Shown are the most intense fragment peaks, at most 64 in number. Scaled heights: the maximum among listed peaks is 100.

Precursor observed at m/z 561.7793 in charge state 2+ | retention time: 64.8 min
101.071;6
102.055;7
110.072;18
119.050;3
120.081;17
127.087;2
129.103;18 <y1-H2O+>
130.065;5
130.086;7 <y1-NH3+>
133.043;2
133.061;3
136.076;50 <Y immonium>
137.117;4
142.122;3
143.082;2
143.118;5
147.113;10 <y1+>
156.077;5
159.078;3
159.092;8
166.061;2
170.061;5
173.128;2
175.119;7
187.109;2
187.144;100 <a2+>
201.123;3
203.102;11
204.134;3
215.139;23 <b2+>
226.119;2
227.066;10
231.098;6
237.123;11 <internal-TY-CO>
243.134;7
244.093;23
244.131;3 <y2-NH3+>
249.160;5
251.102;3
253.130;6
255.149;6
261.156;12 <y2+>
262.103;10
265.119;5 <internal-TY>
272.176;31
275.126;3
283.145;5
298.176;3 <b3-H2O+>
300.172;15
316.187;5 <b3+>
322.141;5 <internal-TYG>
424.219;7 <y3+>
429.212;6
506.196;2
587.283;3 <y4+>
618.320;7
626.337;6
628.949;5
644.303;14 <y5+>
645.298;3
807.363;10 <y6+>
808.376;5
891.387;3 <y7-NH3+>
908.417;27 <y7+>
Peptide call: TITYGYYNK (0.99)
PTMs: none | Calculated mass: 1121.5393 Da | Mass error: +4.2 ppm | Bond coverage: 7 of 8 | Protein's organism: Homo sapiens | Residues whose order the peaks leave open: T1-I2

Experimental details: Sample from Homo sapiens. Experimental condition: material: formalin-fixed paraffin-embedded tumor tissue; clinical group: diffuse large B-cell lymphoma; mixed: patient tumor and super-SILAC cell line standard; extract: tryptic peptides, strong anion exchange fractionation. Fragmentation technique: HCD.